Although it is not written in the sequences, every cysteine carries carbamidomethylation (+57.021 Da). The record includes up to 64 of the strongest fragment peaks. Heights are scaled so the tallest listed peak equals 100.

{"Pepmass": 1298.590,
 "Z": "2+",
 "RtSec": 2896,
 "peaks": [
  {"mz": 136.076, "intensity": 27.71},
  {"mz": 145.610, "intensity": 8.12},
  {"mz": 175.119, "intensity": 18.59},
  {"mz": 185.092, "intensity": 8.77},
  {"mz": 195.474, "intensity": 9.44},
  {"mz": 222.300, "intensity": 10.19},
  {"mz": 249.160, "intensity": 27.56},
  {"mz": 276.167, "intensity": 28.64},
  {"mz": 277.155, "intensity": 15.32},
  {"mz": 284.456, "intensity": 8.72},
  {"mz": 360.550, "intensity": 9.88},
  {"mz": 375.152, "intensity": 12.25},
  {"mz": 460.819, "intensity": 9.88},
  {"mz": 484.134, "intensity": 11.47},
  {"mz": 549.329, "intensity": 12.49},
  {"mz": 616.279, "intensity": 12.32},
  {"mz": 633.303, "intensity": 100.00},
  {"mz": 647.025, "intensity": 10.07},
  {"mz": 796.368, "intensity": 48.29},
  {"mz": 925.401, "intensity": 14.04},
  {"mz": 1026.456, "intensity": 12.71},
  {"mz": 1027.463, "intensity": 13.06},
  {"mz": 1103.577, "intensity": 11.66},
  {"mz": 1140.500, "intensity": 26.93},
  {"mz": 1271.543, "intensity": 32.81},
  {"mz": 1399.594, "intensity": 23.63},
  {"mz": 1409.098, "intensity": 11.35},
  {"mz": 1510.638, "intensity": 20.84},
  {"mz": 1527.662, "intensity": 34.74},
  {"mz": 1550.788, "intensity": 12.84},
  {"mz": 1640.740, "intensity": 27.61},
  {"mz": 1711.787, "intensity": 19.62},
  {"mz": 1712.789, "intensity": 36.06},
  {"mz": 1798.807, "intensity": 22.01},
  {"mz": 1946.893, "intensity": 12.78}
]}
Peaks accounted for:
  175.119 y1
  276.167 y2
  633.303 y5
  796.368 y6
  925.401 y7
  1026.456 y8
  1140.500 y9
  1271.543 y10
  1399.594 y11
  1527.662 y12
  1640.740 y13
  1711.787 y14
  1798.807 y15
  277.155 b2
  616.279 y5-NH3
  1510.638 y12-NH3
  249.160 a2
  375.152 internal-TTGD
  136.076 Imm-Y
  1027.463 y8 iso1
  1712.789 y14 iso1
Sequence: YLTTGDFSALQQMNTEYPMETR
Confidence in the match: very strong, 99%
Alternative assignments: none found
Modified residues: none
Elemental formula: C112H170N28O39S2
Monoisotopic mass: 2595.1621 Da
Explained intensity: 80%
Cleavages seen: 14 of 21
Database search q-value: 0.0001
Observed mass: 2595.165 Da

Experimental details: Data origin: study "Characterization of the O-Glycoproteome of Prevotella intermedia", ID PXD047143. Sample source (organism): Prevotella intermedia ATCC 25611 = DSM 20706. The sample: strain: ATCC 25611. The protease used was trypsin. MS used: Orbitrap Fusion Lumos.